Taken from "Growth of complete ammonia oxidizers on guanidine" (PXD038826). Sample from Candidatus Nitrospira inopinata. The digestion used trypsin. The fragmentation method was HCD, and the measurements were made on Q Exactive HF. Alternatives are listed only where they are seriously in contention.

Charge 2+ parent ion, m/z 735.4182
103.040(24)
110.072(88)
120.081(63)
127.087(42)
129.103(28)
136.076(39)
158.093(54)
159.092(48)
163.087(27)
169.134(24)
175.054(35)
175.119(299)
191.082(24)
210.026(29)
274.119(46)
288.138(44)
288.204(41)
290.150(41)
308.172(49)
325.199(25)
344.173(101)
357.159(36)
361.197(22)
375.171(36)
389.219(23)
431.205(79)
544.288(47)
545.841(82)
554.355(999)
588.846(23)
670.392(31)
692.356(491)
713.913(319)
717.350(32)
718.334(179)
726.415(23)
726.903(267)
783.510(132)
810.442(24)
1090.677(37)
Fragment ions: 120.08 immonium F, 158.09 y1-NH3, 163.09 a1, 175.12 y1, 191.08 b1, 325.20 internal PAR, 545.84 y10-NH3++, 554.36 y10++, 726.42 p-H2O++, 726.90 p-NH3++, 783.51 y7, 1090.68 y10-NH3
Candidate: (carb)-FGDPARPLLVSVR 0.40
Observed mass: 1468.822 Da